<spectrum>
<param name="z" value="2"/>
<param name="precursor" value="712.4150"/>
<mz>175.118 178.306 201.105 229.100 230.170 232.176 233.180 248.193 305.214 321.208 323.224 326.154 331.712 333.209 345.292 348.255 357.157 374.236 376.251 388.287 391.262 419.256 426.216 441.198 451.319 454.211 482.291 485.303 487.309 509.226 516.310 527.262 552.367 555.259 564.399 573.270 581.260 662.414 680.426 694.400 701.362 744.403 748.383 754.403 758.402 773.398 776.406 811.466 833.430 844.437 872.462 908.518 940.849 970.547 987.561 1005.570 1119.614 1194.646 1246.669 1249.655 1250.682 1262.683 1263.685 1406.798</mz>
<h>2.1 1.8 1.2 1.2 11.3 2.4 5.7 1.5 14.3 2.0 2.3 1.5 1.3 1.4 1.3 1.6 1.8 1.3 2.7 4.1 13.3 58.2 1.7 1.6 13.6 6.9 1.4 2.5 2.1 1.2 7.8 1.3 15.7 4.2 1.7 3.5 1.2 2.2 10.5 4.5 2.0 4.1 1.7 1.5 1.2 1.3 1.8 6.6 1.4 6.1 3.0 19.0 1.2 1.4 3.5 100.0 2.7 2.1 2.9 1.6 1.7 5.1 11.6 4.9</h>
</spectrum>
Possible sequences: {"(tmtpro)-NPPMQTK(tmtpro)": 0.99}
Formula: C50[13C]14H108N12[15N]4O17S; Precursor mass error: +0.3 ppm; Backbone bonds with an ion: 6 of 6; From protein: Arachidonate 12-lipoxygenase, 12R-type (Alox12b, O70582); Position in protein: 601-607; Residues whose order the peaks leave open: none
Fragment annotation:
ion	m/z
PM-CO internal	201.105
PM internal	229.100
whole tag	305.214
PPM internal	326.154
PMQ internal	357.157
a1	391.262
b1	419.256
y1	451.319
PPMQ internal	454.211
b2	516.310
y2	552.367
PPMQT internal	555.259
y3-H2O	662.414
y3	680.426
b4	744.403
y4	811.466
b5	872.462
y5	908.518
y6-H2O	987.561
y6	1005.570

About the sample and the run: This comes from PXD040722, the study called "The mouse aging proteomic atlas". The sample originates from Mus musculus. Conditions of this sample: strain: C57BL/6J; genotype: wild type; mixed in run: ages 6, 15, 24 and 30 months. Digestion enzyme: trypsin. Measured on Orbitrap Fusion Lumos.